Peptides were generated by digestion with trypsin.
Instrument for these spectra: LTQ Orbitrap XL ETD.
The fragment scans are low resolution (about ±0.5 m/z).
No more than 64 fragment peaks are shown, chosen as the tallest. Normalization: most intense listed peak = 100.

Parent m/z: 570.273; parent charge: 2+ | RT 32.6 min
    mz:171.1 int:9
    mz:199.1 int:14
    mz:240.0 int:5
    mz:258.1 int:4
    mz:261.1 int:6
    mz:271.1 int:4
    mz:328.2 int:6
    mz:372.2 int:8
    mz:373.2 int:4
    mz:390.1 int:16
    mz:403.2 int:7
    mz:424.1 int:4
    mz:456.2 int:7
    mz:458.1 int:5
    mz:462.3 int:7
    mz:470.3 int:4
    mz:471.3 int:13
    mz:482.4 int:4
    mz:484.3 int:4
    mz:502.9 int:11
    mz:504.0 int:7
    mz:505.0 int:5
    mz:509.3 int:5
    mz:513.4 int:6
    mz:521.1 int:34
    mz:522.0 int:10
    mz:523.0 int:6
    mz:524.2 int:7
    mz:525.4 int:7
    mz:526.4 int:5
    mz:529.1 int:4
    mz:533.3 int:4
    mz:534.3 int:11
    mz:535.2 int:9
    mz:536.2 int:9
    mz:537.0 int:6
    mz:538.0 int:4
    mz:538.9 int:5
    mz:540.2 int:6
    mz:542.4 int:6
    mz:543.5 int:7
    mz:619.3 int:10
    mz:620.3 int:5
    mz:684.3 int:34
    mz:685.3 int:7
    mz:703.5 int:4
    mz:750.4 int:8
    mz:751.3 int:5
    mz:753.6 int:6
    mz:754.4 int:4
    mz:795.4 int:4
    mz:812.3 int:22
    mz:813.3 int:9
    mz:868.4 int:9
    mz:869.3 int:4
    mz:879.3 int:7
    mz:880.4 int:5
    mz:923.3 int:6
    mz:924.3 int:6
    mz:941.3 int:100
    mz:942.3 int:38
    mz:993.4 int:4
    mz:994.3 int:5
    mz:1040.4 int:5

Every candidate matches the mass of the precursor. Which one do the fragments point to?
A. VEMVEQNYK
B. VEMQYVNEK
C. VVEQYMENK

Candidate C: VVEQYMENK. Matched b and y ions: 5 for A, 6 for B and 15 for C.

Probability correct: 99%
What each peak is:
- 171.1: a2
- 199.1: b2
- 261.1: y2
- 328.2: b3
- 372.2: y3-H2O
- 390.1: y3
- 456.2: b4
- 471.3: y7++
- 521.1: y4
- 522.0: y4 isotope
- 619.3: b5
- 620.3: b5 isotope
- 684.3: y5
- 685.3: y5 isotope
- 750.4: b6
- 751.3: b6 isotope
- 812.3: y6
- 813.3: y6 isotope
- 879.3: b7
- 923.3: y7-H2O
- 941.3: y7
- 942.3: y7 isotope
- 993.4: b8
- 1040.4: y8